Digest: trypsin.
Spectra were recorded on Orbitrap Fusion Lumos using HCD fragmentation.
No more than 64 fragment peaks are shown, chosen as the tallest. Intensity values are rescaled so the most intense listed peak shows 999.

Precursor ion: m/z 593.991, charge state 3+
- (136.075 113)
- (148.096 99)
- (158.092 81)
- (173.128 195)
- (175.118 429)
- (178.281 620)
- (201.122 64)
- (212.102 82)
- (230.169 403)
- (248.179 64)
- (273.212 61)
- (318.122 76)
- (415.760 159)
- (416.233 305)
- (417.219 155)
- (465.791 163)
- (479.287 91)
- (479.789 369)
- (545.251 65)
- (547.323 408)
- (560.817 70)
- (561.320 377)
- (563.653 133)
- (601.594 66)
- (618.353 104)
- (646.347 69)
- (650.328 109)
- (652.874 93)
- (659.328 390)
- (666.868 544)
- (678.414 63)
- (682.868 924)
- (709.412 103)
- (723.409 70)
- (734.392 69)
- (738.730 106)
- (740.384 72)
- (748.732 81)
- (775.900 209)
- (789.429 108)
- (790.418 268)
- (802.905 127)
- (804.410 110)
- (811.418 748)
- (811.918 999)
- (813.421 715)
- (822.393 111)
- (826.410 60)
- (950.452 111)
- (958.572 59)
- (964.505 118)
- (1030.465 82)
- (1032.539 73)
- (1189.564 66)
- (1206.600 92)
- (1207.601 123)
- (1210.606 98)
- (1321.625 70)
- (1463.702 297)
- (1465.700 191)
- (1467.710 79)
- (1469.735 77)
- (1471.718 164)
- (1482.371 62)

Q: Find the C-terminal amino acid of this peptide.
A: Arginine (R).

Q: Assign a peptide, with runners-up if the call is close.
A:
1. (+229.16)-ADGK(+229.16)QYPNLC(+57.02)R (0.99)

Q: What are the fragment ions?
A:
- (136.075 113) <immonium Y>
- (148.096 99) <unknown>
- (158.092 81) <y1-NH3>
- (173.128 195) <unknown>
- (175.118 429) <y1>
- (178.281 620) <unknown>
- (201.122 64) <unknown>
- (212.102 82) <unknown>
- (230.169 403) <tag ion>
- (248.179 64) <unknown>
- (273.212 61) <a1>
- (318.122 76) <y2-NH3>
- (415.760 159) <b4^2>
- (416.233 305) <b2>
- (417.219 155) <unknown>
- (465.791 163) <unknown>
- (479.287 91) <unknown>
- (479.789 369) <b5^2>
- (545.251 65) <y4-NH3>
- (547.323 408) <unknown>
- (560.817 70) <unknown>
- (561.320 377) <b6^2>
- (563.653 133) <unknown>
- (601.594 66) <unknown>
- (618.353 104) <unknown>
- (646.347 69) <unknown>
- (650.328 109) <unknown>
- (652.874 93) <unknown>
- (659.328 390) <y5>
- (666.868 544) <b8^2>
- (678.414 63) <unknown>
- (682.868 924) <y9^2>
- (709.412 103) <unknown>
- (723.409 70) <b9^2>
- (734.392 69) <unknown>
- (738.730 106) <unknown>
- (740.384 72) <y10^2>
- (748.732 81) <unknown>
- (775.900 209) <unknown>
- (789.429 108) <unknown>
- (790.418 268) <unknown>
- (802.905 127) <unknown>
- (804.410 110) <unknown>
- (811.418 748) <unknown>
- (811.918 999) <unknown>
- (813.421 715) <unknown>
- (822.393 111) <y6>
- (826.410 60) <unknown>
- (950.452 111) <y7>
- (958.572 59) <b5>
- (964.505 118) <unknown>
- (1030.465 82) <unknown>
- (1032.539 73) <unknown>
- (1189.564 66) <unknown>
- (1206.600 92) <unknown>
- (1207.601 123) <unknown>
- (1210.606 98) <unknown>
- (1321.625 70) <unknown>
- (1463.702 297) <unknown>
- (1465.700 191) <unknown>
- (1467.710 79) <unknown>
- (1469.735 77) <unknown>
- (1471.718 164) <unknown>
- (1482.371 62) <unknown>

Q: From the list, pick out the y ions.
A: y1, y5, y6, y7, y9 and y10.